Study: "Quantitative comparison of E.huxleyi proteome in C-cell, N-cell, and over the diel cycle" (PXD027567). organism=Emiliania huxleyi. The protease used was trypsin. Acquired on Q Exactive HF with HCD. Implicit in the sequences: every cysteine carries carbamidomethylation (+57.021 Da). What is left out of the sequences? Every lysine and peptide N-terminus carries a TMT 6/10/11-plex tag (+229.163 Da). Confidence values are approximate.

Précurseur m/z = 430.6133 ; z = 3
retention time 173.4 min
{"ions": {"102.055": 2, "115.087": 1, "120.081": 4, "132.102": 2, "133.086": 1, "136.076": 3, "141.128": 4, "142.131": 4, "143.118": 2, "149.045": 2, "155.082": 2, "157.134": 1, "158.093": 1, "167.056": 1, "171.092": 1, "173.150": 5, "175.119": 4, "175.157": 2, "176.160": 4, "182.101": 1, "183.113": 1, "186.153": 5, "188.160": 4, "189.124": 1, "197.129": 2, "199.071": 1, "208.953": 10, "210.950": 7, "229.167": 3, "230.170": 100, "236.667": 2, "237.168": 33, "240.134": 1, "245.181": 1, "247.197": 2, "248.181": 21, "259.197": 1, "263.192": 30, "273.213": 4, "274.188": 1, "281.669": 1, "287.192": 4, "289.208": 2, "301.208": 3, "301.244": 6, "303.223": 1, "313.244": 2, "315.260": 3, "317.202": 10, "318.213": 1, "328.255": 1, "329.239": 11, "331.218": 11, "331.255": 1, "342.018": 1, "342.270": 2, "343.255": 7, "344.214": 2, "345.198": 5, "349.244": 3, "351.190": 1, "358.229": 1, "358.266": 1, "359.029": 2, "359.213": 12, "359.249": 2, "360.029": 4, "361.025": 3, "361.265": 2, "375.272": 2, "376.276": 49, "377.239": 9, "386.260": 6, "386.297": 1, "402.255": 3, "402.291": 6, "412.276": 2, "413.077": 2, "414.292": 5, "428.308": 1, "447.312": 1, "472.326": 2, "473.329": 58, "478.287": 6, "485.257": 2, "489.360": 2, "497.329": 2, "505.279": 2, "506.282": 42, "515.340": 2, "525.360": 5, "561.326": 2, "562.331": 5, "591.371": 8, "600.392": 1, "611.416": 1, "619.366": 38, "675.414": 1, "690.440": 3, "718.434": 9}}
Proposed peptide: FELVVPK (prob. 98%)
Modified residues: only the fixed ones
Elemental formula: C57[13C]8H106N10[15N]2O14
Theoretical neutral mass: 1288.8161 Da
Precursor mass error: +1.6 ppm
Share of listed intensity explained: 55%
Bonds covered: 6 of 6
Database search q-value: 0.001
Precursor neutral mass: 1288.818 Da
Matched peaks: 376.276 y1 +K; 473.329 y2 +P; 237.168 y2(2+); 377.239 b1 +F; 506.282 b2 +E; 619.366 b3 +L; 718.434 b4 +V; 358.266 y1-H2O; 359.249 y1-NH3; 349.244 a1; 478.287 a2; 591.371 a3; 690.440 a4; 102.055 imm. E; 120.081 imm. F; 230.170 cleaved tag